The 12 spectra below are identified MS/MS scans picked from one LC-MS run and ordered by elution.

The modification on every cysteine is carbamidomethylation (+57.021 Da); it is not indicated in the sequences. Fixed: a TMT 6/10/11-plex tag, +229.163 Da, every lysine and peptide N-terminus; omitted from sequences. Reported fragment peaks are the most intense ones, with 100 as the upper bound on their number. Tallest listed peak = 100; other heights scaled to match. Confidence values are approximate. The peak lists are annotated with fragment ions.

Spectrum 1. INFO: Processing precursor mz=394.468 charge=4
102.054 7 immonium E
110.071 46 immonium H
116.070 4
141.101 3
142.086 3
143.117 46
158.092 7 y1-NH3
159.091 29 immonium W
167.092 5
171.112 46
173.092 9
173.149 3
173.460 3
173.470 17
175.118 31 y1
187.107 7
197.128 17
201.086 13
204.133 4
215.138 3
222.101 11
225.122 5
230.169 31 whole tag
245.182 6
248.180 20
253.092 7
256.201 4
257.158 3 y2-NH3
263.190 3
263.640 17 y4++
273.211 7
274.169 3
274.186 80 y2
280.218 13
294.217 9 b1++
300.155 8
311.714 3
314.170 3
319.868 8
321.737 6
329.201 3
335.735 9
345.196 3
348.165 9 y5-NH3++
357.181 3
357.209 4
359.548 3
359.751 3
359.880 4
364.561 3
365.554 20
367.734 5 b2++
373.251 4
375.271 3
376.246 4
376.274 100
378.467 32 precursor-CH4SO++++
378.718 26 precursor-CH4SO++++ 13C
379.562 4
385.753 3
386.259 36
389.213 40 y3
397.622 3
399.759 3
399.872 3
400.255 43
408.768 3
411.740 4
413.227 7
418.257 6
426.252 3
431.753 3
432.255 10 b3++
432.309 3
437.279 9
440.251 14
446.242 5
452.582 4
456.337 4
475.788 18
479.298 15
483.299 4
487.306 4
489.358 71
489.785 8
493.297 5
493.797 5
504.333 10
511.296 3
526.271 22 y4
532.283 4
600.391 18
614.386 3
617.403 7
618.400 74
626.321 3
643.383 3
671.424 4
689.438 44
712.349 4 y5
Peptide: KM[Oxidation]EWHDVR (confident, 99%)

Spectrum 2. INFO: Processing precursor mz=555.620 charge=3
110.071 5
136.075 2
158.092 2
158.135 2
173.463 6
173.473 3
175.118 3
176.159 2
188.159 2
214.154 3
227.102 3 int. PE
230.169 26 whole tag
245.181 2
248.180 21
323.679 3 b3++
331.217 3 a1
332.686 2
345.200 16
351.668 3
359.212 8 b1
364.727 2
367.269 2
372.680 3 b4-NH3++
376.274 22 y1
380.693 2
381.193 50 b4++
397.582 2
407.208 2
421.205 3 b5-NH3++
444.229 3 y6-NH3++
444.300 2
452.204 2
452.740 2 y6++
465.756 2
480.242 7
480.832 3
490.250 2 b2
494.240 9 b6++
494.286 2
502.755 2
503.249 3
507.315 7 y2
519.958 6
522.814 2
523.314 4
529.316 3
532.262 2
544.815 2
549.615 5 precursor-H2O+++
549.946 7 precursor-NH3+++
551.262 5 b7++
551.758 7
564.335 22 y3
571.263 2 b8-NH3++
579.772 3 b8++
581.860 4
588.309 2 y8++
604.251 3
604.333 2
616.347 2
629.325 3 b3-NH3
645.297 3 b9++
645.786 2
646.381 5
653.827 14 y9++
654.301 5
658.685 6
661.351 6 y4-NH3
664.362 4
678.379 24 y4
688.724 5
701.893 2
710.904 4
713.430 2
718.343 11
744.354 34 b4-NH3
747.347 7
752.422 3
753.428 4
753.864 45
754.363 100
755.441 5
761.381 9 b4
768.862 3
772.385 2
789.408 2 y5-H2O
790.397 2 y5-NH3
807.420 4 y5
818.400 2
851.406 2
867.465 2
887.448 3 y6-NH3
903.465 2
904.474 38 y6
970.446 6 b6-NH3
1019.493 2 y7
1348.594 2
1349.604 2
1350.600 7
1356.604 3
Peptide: EMRDPENGMK (confident, 99%)

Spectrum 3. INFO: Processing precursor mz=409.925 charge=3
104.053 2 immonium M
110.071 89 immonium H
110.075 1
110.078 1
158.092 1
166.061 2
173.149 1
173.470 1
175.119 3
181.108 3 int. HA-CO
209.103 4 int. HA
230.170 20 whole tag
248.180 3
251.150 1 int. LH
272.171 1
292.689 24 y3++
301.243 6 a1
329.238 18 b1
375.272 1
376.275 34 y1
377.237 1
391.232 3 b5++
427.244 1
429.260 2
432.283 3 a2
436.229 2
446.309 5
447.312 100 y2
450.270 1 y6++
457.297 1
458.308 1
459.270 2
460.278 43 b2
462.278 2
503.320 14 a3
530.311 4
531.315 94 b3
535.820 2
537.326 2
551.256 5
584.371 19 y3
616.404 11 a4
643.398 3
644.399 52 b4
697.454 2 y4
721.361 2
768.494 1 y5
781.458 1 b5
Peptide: VMALHAK (confident, 99%)

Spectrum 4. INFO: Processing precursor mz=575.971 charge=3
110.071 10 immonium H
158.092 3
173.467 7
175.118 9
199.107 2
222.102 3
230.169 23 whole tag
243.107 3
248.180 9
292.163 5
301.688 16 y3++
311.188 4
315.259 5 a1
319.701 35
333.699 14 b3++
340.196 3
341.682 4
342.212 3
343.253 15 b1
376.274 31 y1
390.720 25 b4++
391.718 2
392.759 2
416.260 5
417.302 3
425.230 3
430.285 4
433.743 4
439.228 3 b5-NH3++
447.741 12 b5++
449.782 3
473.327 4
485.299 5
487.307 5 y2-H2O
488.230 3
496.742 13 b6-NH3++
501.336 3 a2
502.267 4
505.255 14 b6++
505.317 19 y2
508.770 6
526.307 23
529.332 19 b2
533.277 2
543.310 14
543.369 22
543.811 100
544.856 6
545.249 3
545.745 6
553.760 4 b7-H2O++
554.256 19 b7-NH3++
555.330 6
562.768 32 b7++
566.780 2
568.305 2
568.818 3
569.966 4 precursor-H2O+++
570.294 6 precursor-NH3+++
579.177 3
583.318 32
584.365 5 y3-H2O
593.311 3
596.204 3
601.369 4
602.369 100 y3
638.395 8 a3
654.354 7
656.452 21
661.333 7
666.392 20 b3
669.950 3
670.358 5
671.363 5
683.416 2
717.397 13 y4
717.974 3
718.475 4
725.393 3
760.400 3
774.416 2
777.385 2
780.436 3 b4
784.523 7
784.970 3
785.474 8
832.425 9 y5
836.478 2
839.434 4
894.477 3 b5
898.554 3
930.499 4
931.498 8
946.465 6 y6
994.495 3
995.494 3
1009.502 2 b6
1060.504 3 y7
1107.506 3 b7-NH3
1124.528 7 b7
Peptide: IWHNNDDPEK (confident, 99%)

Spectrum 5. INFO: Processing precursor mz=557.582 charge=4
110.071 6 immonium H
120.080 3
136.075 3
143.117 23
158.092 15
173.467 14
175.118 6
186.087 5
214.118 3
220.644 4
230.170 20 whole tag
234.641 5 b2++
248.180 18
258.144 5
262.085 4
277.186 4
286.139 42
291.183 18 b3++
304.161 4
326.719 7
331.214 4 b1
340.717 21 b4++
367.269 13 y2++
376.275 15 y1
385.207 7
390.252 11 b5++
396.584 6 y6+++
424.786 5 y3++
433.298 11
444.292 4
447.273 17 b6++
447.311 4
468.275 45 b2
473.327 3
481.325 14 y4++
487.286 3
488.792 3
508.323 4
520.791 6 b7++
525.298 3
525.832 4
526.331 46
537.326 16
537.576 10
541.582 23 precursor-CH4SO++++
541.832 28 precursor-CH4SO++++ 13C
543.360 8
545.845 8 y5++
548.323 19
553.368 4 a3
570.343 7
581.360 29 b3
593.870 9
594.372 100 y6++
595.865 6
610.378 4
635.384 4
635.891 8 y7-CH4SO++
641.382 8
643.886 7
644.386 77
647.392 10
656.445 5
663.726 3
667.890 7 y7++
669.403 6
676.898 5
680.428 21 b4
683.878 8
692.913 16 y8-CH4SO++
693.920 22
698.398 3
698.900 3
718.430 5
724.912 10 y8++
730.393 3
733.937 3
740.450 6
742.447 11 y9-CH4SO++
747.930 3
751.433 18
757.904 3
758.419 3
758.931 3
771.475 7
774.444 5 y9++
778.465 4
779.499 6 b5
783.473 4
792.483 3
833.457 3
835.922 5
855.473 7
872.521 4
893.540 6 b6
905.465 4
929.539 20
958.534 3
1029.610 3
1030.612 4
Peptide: THIVVNM[Oxidation]PELDKK (confident, 99%)

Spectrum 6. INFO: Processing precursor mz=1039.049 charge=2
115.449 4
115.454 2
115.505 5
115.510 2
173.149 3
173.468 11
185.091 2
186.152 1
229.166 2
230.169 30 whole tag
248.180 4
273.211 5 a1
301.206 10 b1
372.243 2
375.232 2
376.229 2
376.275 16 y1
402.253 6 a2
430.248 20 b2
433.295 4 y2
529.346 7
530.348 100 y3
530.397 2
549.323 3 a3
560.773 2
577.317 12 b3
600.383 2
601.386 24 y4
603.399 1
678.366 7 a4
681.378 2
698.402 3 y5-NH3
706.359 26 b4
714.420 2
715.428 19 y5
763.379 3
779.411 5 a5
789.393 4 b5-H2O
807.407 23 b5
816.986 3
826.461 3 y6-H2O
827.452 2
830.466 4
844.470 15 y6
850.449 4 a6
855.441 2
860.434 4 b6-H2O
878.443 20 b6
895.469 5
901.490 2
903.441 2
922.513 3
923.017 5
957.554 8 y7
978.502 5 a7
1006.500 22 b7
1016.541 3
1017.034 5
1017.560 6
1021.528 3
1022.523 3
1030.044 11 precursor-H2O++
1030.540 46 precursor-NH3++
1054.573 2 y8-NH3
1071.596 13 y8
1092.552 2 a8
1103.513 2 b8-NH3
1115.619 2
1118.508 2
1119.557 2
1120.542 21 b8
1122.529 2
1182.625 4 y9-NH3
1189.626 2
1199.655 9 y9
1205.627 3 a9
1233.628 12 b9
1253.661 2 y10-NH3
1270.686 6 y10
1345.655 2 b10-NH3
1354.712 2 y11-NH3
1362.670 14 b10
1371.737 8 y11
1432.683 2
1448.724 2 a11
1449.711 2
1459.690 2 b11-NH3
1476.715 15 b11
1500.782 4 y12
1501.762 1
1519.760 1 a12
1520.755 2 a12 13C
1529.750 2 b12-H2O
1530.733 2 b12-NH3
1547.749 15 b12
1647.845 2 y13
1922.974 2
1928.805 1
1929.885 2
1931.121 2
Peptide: AEFETAQNLENAPGK (confident, 99%)

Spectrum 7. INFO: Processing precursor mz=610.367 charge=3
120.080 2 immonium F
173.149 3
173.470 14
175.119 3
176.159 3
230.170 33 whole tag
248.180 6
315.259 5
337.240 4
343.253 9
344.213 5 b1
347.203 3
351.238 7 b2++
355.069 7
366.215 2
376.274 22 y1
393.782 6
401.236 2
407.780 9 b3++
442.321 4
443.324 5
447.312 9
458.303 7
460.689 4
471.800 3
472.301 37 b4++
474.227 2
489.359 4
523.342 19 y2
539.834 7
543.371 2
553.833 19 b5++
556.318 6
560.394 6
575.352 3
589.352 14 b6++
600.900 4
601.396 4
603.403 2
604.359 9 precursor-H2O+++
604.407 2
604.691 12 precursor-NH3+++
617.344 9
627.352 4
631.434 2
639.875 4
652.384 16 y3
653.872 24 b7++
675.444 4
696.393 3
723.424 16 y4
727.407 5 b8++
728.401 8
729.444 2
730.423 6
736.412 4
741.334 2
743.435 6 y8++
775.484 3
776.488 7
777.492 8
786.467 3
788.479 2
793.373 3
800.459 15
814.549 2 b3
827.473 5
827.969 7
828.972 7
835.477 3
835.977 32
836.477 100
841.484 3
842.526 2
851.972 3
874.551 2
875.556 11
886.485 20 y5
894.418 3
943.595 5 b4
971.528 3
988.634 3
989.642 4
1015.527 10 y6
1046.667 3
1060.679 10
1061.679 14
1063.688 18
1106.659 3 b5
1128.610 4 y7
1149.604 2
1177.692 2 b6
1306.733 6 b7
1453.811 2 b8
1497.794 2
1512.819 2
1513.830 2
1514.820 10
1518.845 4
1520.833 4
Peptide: NKLEYAEFK (probable, 90%)
Likely also present: LVTANLK, charge 2, m/z 608.91; its peaks: 442.32 is b2 | 489.36 is y2 | 543.37 is b3 | 603.40 is y3 | 775.48 is y5 | 874.55 is y6

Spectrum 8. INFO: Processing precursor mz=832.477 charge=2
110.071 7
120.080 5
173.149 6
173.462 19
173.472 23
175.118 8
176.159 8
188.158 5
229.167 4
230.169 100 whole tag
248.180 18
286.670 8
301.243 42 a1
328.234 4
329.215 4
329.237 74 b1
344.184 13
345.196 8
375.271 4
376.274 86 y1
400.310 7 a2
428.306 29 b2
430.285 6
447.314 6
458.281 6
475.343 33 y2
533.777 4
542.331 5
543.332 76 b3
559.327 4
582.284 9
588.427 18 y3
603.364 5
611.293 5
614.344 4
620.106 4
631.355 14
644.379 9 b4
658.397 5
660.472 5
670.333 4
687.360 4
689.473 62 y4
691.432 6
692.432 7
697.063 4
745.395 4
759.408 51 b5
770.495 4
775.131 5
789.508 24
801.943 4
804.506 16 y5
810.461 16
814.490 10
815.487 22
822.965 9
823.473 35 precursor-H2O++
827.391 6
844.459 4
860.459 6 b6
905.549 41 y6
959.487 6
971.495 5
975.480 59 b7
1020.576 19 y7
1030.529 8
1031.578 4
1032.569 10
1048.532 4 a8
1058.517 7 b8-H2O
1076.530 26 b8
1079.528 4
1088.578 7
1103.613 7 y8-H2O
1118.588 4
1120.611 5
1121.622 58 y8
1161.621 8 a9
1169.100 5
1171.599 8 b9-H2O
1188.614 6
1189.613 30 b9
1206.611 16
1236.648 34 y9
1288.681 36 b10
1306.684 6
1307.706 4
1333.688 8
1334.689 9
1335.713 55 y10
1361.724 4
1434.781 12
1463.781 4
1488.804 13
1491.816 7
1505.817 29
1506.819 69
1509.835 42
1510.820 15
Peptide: VVDTDTDTLVK (confident, 99%)
Likely also present: VSSQPENPFAK, charge 2, m/z 831.47; its peaks: 447.31 is y2 | 631.36 is b4 | 691.43 is y4 | 971.50 is b7 | 1333.69 is y10

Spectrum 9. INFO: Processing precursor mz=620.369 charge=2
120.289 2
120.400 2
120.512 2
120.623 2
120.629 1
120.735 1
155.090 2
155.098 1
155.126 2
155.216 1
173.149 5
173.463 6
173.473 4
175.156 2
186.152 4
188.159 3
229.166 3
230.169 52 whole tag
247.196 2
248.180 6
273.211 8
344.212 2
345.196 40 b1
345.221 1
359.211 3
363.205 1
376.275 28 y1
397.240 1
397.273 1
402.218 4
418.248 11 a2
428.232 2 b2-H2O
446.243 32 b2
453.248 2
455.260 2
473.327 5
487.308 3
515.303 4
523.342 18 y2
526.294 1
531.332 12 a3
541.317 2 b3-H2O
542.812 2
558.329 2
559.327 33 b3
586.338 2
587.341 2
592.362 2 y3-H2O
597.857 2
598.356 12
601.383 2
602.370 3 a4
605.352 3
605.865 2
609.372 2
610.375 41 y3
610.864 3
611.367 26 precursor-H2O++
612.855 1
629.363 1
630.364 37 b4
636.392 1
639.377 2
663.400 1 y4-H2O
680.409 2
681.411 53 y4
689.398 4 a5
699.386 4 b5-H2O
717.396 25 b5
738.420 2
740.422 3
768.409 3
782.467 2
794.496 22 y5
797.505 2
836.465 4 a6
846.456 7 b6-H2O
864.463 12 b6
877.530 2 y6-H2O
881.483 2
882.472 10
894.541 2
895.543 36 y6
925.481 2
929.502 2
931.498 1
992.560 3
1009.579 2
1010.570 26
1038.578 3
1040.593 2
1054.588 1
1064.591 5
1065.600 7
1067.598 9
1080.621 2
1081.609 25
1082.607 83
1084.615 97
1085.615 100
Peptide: DTIASFK (confident, 99%)

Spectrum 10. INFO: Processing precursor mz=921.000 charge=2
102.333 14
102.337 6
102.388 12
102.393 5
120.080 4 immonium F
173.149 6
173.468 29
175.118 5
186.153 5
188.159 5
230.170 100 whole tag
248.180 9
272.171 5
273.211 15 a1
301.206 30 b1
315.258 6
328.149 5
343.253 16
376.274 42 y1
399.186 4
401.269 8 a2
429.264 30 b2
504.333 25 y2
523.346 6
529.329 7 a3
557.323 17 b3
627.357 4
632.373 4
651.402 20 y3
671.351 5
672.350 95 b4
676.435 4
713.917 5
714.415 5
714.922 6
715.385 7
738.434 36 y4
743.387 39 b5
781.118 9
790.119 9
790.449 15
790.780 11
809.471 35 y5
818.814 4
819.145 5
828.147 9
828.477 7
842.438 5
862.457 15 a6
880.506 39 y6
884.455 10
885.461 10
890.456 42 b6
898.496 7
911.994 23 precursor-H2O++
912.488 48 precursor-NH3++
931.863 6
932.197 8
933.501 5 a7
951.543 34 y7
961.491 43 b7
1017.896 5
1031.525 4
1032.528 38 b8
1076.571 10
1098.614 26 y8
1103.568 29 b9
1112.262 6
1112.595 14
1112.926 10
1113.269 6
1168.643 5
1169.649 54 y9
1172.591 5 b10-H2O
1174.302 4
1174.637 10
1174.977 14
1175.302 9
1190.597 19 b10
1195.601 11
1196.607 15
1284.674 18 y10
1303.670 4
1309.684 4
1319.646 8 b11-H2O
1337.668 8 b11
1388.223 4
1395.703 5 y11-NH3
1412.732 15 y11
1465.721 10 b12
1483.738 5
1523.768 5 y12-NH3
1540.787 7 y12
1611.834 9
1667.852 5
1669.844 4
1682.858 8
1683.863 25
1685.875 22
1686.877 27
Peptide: AQQDAFAAASFQK (confident, 99%)

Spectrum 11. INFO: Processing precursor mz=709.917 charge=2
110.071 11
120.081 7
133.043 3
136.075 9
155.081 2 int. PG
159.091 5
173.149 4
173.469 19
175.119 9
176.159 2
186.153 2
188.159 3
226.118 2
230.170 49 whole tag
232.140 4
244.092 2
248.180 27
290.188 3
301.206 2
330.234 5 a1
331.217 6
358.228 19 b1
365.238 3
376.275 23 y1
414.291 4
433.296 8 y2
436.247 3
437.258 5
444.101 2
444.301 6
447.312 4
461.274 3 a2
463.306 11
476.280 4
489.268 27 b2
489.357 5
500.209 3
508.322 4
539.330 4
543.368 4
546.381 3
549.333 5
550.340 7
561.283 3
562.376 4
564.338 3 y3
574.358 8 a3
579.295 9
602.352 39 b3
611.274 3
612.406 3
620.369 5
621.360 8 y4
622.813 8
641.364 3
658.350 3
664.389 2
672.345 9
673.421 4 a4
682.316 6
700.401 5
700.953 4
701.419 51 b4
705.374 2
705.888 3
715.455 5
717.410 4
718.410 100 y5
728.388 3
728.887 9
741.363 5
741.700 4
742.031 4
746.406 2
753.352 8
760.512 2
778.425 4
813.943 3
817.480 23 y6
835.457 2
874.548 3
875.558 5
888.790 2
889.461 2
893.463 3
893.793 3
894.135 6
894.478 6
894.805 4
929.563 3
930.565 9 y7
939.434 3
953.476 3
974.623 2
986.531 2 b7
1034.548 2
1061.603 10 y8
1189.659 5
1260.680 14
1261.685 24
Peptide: QMIVPGMGK (confident, 99%)

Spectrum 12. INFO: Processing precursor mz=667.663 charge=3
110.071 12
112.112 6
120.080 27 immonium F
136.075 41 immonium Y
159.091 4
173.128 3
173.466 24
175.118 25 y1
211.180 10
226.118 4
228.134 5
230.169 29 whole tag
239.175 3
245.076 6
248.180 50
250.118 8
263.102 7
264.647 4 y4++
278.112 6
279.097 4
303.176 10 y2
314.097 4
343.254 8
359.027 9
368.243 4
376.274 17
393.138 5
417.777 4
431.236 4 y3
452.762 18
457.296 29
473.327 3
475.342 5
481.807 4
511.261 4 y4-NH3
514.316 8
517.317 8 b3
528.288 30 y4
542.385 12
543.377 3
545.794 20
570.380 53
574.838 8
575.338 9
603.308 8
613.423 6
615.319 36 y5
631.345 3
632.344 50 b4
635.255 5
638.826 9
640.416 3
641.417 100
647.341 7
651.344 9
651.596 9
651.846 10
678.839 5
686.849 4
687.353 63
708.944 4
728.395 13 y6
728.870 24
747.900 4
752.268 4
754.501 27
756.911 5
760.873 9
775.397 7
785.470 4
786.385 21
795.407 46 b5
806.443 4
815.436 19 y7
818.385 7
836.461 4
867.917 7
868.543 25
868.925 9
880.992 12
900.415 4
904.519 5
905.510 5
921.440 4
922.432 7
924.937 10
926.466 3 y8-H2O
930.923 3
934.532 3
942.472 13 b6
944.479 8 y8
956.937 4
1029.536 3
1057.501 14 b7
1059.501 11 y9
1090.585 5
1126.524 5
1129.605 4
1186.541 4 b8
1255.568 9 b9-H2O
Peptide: STVDYFDESLSPQQR (confident, 99%)

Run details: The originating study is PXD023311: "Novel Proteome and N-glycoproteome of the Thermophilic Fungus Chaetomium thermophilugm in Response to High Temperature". The sample was sourced from Thermochaetoides thermophila. Protease: trypsin. Instrument: Q Exactive Plus (fragmentation by HCD).